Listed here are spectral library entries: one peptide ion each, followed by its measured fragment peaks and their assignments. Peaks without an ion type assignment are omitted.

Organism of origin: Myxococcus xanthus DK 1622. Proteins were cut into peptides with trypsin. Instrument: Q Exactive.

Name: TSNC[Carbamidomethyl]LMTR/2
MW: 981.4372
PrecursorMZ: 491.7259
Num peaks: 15
74.06 100 a1
86.10 48 imm(L/I)
87.06 49 imm(N)
161.09 62 a2
175.12 32 y1
189.09 33 b2
259.14 7 y2-NH3
276.17 26 y2
407.21 53 y3
520.29 39 y4
680.32 41 y5
777.33 11 y6-NH3
794.37 55 y6
864.38 7 y7-NH3
881.39 16 y7
Confidence: 0.99

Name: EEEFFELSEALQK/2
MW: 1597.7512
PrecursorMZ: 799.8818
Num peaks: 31
120.08 100 imm(F)
129.10 26 y1-H2O
130.09 15 y1-NH3
147.11 26 y1
173.13 15 internal LS-CO
201.12 13 internal LS
231.10 30 a2
241.08 67 b2-H2O
242.15 17 internal LQ
249.12 16 internal EF-CO
257.16 14 y2-H2O
258.14 20 y2-NH3
259.09 41 b2
275.17 19 y2
277.12 46 internal EF
288.12 11 internal SEA
370.12 56 b3-H2O
388.14 33 b3
388.26 21 y3
424.18 11 internal EFF
459.29 26 y4
517.19 23 b4-H2O
588.33 16 y5
664.26 9 b5-H2O
675.37 55 y6
788.45 45 y7
899.49 9 y8-H2O
917.49 53 y8
1064.56 59 y9
1211.64 22 y10
1340.68 13 y11
Confidence: 0.99

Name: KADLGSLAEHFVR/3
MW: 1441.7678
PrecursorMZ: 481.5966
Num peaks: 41
101.11 15 a1
102.06 26 imm(E)
110.07 100 imm(H)
120.08 55 imm(F)
143.12 27 internal LG-CO
171.11 19 internal LG
175.12 75 y1
183.11 18 b2-NH3
187.07 13 internal AD
200.14 13 b2
201.09 12 internal AE
201.12 55 internal SL
229.12 27 internal DL
240.13 22 internal LGS-H2O
258.14 41 internal LGS
274.19 29 y2
279.66 59 y4^2+
285.13 12 internal HF
286.14 13 internal DLG
298.14 12 b3-NH3
315.17 13 b3
335.18 17 y5-H2O^2+
373.17 11 internal DLGS
379.70 23 y6^2+
421.26 82 y3
436.24 14 y7^2+
475.92 30 precursor-NH3^3+
479.76 20 y8^2+
508.27 39 y9^2+
554.29 13 b6-H2O
558.31 92 y4
564.81 22 y10^2+
572.30 28 b6
622.33 17 y11^2+
657.85 20 y12^2+
685.39 16 b7
687.36 68 y5
758.39 91 y6
871.48 28 y7
958.51 17 y8
1015.53 56 y9
Confidence: 0.99